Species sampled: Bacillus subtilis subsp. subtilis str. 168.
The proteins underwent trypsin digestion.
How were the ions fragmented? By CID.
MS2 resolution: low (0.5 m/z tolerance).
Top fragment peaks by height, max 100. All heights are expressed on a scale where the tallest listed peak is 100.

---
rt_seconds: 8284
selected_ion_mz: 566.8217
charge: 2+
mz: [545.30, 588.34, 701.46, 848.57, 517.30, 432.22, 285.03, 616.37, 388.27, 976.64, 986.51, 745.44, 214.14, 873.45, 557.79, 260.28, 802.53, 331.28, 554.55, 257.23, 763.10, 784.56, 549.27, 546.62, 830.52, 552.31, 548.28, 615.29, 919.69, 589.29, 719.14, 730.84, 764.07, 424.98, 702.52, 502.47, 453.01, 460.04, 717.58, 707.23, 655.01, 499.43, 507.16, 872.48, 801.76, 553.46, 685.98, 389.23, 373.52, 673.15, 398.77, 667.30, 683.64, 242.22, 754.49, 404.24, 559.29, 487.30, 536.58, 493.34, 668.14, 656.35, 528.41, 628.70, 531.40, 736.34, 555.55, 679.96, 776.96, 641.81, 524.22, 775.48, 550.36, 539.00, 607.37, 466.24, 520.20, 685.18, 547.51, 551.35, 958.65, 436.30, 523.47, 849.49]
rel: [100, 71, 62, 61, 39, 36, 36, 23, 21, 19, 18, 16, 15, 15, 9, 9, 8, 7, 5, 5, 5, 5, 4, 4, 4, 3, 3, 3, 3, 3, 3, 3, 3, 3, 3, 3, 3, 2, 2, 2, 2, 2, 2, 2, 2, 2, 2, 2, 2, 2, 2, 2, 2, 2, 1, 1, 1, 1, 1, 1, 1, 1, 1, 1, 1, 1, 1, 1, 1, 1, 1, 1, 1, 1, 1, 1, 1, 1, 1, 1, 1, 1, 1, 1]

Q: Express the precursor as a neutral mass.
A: It is 1131.629 Da, since (m/z − 1.00728) × 2 gives that value.

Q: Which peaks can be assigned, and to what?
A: 214.14 [b2], 257.23 [a3], 260.28 [y2], 285.03 [b3], 331.28 [y3], 388.27 [y4], 389.23 [y4 isotope], 424.98 [y8 2+], 432.22 [b4], 517.30 [y5], 545.30 [b5], 557.79 [precursor-H2O 2+], 588.34 [y6], 589.29 [y6 isotope], 616.37 [b6], 701.46 [y7], 702.52 [y7 isotope], 745.44 [b7], 784.56 [b8-H2O], 802.53 [b8], 830.52 [y8-H2O], 848.57 [y8], 849.49 [y8 isotope], 873.45 [b9], 919.69 [y9], 976.64 [y10], 986.51 [b10]

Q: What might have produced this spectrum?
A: (carb)-LGAFIAEGALK
Confidence: very likely, 90%

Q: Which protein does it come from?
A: UDP-N-acetylmuramoyl-tripeptide--D-alanyl-D-alanine ligase (murF, P96613), residues 394 to 404.

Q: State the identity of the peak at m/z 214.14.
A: That peak, m/z 214.14, is b2: the first 2 residues (LG), charge 1+.

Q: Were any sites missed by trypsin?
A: The peptide contains none.

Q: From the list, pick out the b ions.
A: b2, b3, b4, b5, b6, b7, b8, b9 and b10.